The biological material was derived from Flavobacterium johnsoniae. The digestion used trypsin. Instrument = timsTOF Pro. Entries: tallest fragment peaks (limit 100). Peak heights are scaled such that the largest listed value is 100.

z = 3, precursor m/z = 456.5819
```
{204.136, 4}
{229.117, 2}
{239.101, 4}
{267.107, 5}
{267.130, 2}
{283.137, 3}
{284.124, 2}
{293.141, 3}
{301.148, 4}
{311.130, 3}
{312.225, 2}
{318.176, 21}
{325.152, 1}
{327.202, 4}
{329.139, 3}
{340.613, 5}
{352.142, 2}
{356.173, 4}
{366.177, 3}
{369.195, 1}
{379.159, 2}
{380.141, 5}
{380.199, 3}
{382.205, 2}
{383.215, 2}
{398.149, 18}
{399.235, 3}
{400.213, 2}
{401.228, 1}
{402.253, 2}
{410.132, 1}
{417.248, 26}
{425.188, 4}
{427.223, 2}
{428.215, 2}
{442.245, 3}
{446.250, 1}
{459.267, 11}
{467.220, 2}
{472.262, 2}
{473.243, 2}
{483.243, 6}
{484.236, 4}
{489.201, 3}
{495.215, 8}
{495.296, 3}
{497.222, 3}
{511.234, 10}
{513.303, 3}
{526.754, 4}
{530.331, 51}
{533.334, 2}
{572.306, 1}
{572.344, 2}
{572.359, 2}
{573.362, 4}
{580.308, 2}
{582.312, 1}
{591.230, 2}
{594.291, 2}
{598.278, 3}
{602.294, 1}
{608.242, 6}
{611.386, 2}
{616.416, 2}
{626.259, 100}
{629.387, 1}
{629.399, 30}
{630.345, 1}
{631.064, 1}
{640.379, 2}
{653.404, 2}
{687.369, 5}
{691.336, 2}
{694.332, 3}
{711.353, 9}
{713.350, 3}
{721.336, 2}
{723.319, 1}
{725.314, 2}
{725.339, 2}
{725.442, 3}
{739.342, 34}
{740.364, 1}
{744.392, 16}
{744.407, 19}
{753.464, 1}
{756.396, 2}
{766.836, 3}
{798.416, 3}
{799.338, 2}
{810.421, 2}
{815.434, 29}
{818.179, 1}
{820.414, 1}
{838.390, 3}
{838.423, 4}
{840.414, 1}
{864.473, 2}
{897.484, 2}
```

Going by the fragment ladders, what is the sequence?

Precursor at m/z 456.5819 and 3+, hence neutral mass 1366.724 Da.

For the y series, read from the C-terminus and start from water plus a proton (19.018):
y2 204.136: +185.118 = a gap, perhaps G + K
y3 318.176: +114.040 = N
y4 417.248: +99.072 = V
y5 530.331: +113.083 = L/I
y6 629.399: +99.068 = V
How far from the last y ion to MH+? 738.33 = residues not identified by this step

Beginning at a proton (1.007), read the b ions from the N-terminus:
b2 267.107: +266.100 = a gap, perhaps E + H
b3 398.149: +131.042 = M
b4 511.234: +113.085 = L/I
b5 626.259: +115.025 = D
b6 739.342: +113.083 = L/I
b7 838.423: +99.081 = V

Sequence with mass gaps: [266.100]MLDLVLVN[185.118]. Leu and Ile weigh the same, so both are written L.

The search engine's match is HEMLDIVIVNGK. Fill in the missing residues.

266.100 Da is HE, whose residues add up to 266.102.
185.118 Da is GK, whose residues add up to 185.116.
Whole peptide: calculated 1366.728 Da, measured 1366.724.

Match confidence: 99%
Assignments: 204.136 y2 | 229.117 int LD | 267.107 b2 | 301.148 y3-17 | 318.176 y3 | 327.202 int IVN | 380.141 b3-18 | 398.149 b3 | 399.235 y4-18 | 400.213 y4-17 | 417.248 y4 | 473.243 int MLDI | 483.243 a4 | 489.201 int EMLD | 511.234 b4 | 513.303 y5-17 | 530.331 y5 | 608.242 b5-18 | 626.259 b5 | 629.399 y6 | 711.353 a6 | 721.336 b6-18 | 725.442 y7-17 | 739.342 b6 | 810.421 a7 | 820.414 b7-18 | 838.423 b7